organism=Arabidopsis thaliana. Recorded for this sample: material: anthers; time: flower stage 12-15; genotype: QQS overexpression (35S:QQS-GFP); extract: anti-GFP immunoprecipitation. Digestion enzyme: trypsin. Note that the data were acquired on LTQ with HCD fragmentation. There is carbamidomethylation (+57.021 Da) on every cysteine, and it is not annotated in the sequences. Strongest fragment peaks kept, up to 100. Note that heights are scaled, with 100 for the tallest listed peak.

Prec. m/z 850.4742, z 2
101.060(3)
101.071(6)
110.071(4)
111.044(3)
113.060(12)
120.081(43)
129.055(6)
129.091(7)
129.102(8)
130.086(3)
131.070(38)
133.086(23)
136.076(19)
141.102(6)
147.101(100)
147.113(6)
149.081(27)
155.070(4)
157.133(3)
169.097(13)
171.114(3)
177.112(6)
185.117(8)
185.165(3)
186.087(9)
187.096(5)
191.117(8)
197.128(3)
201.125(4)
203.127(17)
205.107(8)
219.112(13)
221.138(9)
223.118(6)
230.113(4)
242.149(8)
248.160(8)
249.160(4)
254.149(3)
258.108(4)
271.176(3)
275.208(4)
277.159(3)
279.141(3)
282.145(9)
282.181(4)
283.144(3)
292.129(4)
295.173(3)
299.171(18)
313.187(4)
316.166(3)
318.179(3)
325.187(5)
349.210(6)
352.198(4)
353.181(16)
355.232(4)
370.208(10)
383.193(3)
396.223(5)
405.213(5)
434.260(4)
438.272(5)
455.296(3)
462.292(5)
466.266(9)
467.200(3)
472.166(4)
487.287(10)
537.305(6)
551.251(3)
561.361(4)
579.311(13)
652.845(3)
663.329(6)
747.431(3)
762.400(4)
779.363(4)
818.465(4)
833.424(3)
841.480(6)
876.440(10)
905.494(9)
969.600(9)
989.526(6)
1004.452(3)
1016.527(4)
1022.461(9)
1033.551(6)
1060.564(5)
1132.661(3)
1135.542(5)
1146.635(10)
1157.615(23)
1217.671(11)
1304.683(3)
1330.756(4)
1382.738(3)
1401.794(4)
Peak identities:
299.171 b3
353.181 b4-NH3
1217.671 y12
370.208 b4
1146.635 y11
466.266 b5-NH3
186.087 b2
282.145 b3-NH3
905.494 y9
242.149 internal GIA
248.160 y2
129.102 y1-H2O
1033.551 y10
147.113 y1
101.071 a1
841.480 prec-H2O^2
349.210 y3
537.305 b6-NH3
462.292 y4
1016.527 y10-NH3
561.361 y5
352.198 b4-H2O
313.187 internal ALQ
230.113 internal SAA
258.108 internal AAD
818.465 y8
355.232 internal GIAL
1330.756 y13
1401.794 y14
747.431 y7
271.176 a3
130.086 y1-NH3
Proposed sequence: QGIALALQSAADVLTTK - 0.90
Mods: none
Elemental formula: C74H130N20O25
Intensity explained: 26%
Bonds covered: 14 of 16
Likely also present: LYQMQETGALLFPAINVNDSVTK (3+), giving b3 405.213, y4 434.260, y6 663.329, y7 762.400, y8 876.440, y9 989.526, b9 1022.461, y10 1060.564, b10 1135.542, y11 1157.615, y12 1304.683